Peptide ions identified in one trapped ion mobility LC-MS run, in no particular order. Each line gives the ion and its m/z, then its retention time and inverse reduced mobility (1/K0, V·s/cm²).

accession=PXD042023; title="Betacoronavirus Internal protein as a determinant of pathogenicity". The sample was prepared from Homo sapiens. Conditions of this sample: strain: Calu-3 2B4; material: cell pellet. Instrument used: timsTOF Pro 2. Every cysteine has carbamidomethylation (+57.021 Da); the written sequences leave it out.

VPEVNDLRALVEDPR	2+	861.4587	45.3	1.080
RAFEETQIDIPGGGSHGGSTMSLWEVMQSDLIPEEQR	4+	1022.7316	56.5	1.029
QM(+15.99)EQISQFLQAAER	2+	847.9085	47.3	1.055
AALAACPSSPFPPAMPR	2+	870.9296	46.2	1.074
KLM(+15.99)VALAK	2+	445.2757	45.6	0.803
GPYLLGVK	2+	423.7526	44.7	0.786
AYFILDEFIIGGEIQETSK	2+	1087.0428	57.1	1.230
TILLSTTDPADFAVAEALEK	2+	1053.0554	53.6	1.242
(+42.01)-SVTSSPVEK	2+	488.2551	39.5	0.817
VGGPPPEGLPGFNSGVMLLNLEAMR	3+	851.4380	56.5	1.058
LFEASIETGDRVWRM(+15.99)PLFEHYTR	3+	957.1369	49.8	1.042
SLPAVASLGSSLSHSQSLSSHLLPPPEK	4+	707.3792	53.9	0.997
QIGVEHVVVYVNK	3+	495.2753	47.4	0.807
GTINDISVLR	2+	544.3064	44.1	0.870
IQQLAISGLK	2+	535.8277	43.9	0.866
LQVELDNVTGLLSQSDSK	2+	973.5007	50.8	1.152
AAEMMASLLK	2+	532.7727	47.5	0.858
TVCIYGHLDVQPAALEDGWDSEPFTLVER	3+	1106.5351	55.3	1.104
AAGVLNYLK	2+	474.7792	46.2	0.833
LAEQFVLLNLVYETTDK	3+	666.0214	57.1	0.921
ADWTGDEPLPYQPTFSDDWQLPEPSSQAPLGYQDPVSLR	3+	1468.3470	54.5	1.233
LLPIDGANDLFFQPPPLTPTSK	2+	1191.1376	55.1	1.310
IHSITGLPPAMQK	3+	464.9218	47.6	0.753
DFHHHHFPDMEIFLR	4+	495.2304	56.9	0.776
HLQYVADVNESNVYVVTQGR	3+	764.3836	47.9	1.006
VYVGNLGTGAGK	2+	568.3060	38.2	0.883
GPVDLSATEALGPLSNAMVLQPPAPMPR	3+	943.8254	54.8	1.097
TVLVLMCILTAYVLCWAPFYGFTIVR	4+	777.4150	55.8	1.017
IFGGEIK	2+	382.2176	41.3	0.757
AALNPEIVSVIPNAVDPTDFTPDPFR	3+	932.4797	55.9	1.015
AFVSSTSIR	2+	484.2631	41.6	0.808
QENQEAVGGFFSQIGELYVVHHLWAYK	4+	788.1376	57.9	1.010
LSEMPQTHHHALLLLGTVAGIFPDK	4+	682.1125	57.9	0.866
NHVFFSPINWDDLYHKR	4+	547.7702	55.8	0.814
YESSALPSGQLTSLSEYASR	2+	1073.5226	46.4	1.212
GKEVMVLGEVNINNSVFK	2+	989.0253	53.5	1.176
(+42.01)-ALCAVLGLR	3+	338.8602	44.8	0.676
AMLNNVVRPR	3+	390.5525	46.0	0.736
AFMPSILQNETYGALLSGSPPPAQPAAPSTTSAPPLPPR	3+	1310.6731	54.0	1.249
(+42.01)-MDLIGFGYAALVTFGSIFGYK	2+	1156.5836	58.7	1.441
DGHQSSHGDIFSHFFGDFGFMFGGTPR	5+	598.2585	58.0	0.912
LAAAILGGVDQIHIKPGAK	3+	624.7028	52.6	0.914
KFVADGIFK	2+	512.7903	49.6	0.856
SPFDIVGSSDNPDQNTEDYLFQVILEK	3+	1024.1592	57.5	1.050
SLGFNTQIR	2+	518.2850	42.9	0.851
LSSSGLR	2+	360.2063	40.4	0.744
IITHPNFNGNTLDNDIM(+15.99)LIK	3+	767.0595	51.5	0.941
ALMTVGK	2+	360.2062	38.2	0.722
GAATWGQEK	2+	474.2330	32.9	0.797
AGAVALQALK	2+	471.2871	42.3	0.807
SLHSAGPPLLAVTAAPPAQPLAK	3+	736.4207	51.3	0.934
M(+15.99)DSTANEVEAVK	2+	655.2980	32.8	0.934
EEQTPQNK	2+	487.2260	14.1	0.797
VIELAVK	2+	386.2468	44.4	0.751
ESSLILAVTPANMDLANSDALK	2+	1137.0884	52.3	1.274
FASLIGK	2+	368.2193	42.6	0.730
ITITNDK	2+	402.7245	34.5	0.746
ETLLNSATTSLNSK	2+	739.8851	42.2	1.014
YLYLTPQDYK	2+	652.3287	44.7	0.946
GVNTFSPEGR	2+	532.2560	36.3	0.843
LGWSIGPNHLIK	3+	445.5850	51.7	0.739
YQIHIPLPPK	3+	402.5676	50.4	0.727
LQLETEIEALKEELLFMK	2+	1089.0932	58.1	1.346
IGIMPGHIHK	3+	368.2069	49.7	0.699
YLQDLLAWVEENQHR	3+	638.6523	55.1	0.913
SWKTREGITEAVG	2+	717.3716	43.0	0.991
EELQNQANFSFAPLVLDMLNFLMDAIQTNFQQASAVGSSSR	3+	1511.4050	58.6	1.317
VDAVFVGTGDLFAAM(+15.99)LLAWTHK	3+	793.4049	58.5	1.052